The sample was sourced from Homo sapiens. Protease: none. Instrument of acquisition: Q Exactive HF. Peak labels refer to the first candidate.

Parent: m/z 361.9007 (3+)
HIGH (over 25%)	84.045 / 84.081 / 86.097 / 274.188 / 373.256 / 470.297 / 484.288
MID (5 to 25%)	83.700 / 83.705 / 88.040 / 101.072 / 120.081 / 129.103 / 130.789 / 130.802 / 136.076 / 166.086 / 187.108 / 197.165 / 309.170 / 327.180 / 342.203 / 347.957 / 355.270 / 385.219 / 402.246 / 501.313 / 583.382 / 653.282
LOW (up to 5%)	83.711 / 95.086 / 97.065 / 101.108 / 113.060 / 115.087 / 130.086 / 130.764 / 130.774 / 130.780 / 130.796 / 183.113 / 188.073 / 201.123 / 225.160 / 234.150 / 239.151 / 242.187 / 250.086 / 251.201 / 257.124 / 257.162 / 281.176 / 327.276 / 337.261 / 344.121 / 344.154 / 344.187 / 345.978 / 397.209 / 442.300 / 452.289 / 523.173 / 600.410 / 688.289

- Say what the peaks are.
  Q-NH3 immonium = 84.05, K-NH3 immonium = 84.08, L/I immonium = 86.10, D immonium = 88.04, Q immonium = 101.07, a1 = 101.11, b2-NH3 = 225.16, b2 = 242.19, y2-NH3 = 257.16, y2 = 274.19, a3 = 327.28, b3-H2O = 337.26, internal LLD = 342.20, b3 = 355.27, y3 = 373.26, a4 = 442.30, b4-H2O = 452.29, b4 = 470.30, y4-NH3 = 484.29, y4 = 501.31, b5 = 583.38

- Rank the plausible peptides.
  KLLDLQVRV
Match probability: 99%